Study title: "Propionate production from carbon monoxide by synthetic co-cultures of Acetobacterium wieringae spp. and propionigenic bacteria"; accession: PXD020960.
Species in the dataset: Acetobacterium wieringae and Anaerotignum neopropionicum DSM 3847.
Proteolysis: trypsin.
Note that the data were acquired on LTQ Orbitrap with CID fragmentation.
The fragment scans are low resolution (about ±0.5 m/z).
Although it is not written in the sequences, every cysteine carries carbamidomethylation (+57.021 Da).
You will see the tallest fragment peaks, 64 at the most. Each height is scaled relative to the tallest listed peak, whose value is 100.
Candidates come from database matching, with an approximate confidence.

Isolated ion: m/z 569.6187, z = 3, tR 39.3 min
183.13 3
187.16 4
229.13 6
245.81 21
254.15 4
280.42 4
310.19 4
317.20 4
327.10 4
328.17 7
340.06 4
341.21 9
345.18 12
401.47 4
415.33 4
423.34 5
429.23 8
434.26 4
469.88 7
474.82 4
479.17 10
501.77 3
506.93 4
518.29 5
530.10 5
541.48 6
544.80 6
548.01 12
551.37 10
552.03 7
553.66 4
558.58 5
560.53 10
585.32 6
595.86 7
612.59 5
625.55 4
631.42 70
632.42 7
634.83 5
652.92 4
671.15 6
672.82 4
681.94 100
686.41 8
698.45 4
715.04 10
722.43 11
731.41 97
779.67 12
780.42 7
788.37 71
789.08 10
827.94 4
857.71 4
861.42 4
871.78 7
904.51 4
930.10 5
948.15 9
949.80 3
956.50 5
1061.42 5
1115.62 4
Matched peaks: 681.94 y(12)++, 731.41 y(13)++, 788.37 y(14)++, 631.42 y(11)++, 245.81 b(2)+, 779.67 y(14)-NH3++ or y(14)-H2O++, 345.18 b(3)+, 722.43 y(13)-H2O++, 948.15 y(8)+, 1061.42 y(9)+, 861.42 y(7)+
Peptide matches:
- MNVTEAISYIEATHK [high, 99%]
PTMs: none; Share of listed intensity explained: 58%; Backbone bonds with an ion: 7 of 14; Precursor neutral mass: 1705.834 Da